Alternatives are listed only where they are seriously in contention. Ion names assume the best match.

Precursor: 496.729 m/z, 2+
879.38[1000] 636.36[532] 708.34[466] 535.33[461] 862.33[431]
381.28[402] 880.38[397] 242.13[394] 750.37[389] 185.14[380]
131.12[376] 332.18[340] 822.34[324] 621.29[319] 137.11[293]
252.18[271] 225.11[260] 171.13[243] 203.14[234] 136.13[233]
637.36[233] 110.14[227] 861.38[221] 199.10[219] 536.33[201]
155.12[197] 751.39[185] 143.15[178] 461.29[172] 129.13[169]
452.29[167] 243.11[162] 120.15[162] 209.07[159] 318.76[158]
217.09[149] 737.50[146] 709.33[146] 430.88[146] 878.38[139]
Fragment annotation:
mz,ion
879.38,y7
708.34,y5
880.38,y7 13C
185.14,y1
332.18,y2
822.34,y6
621.29,y4
171.13,b2
861.38,y7-H2O
143.15,a2
461.29,y3
120.15,Imm-F
709.33,y5 13C
Top hit: LGNSC[Carbamidomethyl]EFR[Label:13C(6)15N(4)] (prob. 99%)
Molecular formula: C34[13C]6H63N9[15N]4O14S | From protein: Double-stranded RNA-specific adenosine deaminase (ADAR, P55265) | Location: 626-633 | Protein's organism: Homo sapiens | Observed mass: 991.443 Da | Order taken from the database: none

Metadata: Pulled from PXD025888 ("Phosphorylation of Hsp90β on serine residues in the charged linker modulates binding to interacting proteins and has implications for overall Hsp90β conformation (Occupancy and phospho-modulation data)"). The material is from Homo sapiens. These spectra were measured on Orbitrap Fusion. Fragment m/z values are accurate only to about 0.5.